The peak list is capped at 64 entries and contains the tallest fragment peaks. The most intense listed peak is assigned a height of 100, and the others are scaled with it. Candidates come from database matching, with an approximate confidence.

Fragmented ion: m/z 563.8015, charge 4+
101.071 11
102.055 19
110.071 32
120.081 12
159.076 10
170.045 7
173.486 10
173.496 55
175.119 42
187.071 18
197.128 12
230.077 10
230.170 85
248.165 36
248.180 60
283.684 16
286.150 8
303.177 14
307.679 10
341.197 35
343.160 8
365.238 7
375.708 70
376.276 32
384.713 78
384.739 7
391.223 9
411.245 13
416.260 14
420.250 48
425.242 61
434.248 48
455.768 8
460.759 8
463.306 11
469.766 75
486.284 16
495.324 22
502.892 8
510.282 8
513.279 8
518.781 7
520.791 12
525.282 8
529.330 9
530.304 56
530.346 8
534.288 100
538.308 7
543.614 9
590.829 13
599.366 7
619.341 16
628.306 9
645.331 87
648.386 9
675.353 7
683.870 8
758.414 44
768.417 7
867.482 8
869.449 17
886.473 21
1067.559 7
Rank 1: (+229.16)-KHADSVAELGEQIDNLQR (prob. 0.55) or K(+229.16)HADSVAELGEQIDNLQR (prob. 0.45)
Neutral mass: 2251.177 Da
Assigned peaks (first sequence): 534.288 (b8++), 645.331 (y5), 230.170 (cleaved tag), 384.713 (b5++), 469.766 (b7++), 375.708 (b5-H2O++), 425.242 (b6-H2O++), 530.304 (y4), 434.248 (b6++), 758.414 (y6), 175.119 (y1), 248.165 (b2++), 341.197 (b4++), 110.071 (imm(H)), 495.324 (b2), 886.473 (y7), 102.055 (imm(E)), 187.071 (internal AD), 869.449 (y7-NH3), 283.684 (b3++), 619.341 (b10++), 416.260 (y3), 303.177 (y2), 590.829 (b9++), 101.071 (imm(Q)), 230.077 (internal DN), 159.076 (internal AD-CO), 628.306 (y5-NH3), 286.150 (y2-NH3), 525.282 (b8-H2O++), 343.160 (internal IDN), 867.482 (b6), 513.279 (y4-NH3), 460.759 (b7-H2O++), 768.417 (b5), 1067.559 (b8), 675.353 (b11-NH3++)

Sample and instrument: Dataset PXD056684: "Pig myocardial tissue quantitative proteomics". The biological material was derived from Sus scrofa domesticus. Sample details: strain: Large White; material: myocardial tissue. The peptides result from digestion with trypsin. Instrument and fragmentation method: Orbitrap Fusion, HCD.